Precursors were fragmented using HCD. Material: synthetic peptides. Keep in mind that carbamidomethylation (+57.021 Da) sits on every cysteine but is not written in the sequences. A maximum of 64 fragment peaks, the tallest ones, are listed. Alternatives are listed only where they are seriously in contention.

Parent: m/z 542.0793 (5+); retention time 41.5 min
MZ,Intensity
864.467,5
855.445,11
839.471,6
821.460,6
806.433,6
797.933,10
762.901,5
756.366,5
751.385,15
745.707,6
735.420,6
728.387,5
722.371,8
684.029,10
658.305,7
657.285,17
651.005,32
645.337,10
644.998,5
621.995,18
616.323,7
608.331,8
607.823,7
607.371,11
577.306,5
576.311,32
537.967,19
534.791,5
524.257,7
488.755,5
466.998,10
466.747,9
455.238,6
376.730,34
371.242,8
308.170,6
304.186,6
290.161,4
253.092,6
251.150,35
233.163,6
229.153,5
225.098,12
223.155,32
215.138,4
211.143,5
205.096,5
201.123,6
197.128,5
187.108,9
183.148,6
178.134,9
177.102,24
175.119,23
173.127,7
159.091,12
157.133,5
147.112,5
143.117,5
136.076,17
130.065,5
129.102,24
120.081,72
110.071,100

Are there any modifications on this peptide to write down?
Negative.

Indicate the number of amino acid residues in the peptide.
A total of 24 residues.

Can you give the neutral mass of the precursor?
Evaluating 5 × (m/z − 1.00728) gives 2705.360 Da.

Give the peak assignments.
H immonium = 110.07, F immonium = 120.08, W immonium = 159.09, y1 = 175.12, int GF-CO = 177.10, int VS = 187.11, int PV = 197.13, int GF = 205.10, a2 = 223.16, int SH = 225.10, b2 = 251.15, int HD = 253.09, b3-H2O = 290.16, y5-NH3 2+ = 304.19, b3 = 308.17, y3 = 371.24, y7 2+ = 376.73, b4 = 455.24, b5-H2O = 524.26, y14 3+ = 537.97, y15 3+ = 576.31, y5-NH3 = 607.37, y10 2+ = 607.82, y16 3+ = 622.00, y17 3+ = 651.01, y18 3+ = 684.03, y19 3+ = 722.37, y20 3+ = 751.39, b7 = 756.37, y14-NH3 2+ = 797.93, y15-NH3 2+ = 855.45, y8-NH3 = 864.47

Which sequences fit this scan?
HLGFSDVSHDAARVFWEGAPRPVR (prob. 0.99)

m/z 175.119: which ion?
m/z 175.119 is identified as y1, representing the last residue (R), charge 1+.

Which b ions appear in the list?
b2, b3, b4 and b7.

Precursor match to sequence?
The theoretical m/z is 542.0788, which gives an error of +1.0 ppm.